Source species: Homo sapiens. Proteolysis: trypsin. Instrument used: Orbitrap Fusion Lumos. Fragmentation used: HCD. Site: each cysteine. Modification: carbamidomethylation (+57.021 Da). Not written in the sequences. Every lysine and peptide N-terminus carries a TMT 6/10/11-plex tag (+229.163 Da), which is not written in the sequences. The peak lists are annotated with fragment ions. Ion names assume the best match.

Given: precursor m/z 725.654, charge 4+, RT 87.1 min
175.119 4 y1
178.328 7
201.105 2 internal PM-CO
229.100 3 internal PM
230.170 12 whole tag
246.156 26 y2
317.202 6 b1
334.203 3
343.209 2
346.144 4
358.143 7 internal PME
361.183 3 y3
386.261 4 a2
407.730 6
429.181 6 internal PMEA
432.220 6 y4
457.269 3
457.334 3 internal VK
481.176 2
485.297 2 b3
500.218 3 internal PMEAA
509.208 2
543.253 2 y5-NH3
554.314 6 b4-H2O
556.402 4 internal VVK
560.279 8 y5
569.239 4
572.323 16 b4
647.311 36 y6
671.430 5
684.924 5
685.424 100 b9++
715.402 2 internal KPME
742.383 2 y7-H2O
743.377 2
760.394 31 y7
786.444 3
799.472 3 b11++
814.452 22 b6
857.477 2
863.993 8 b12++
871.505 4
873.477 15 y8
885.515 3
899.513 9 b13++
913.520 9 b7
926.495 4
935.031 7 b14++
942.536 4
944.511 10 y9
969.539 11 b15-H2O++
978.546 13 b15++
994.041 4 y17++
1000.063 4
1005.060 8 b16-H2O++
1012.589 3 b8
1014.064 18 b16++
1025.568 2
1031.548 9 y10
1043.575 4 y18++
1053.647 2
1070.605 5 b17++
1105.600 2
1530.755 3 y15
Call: SPASIEVVKPMEAASAILSQADAR, probability 0.99
Mods: only the fixed ones
Chemical formula: C120[13C]8H217N31[15N]2O40S
Explained intensity: 86%
Cleavages seen: 20 of 23
Protein: Guanine nucleotide-binding protein-like 3 (GNL3, Q9BVP2)
Protein's organism: Homo sapiens
Observed mass: 2898.587 Da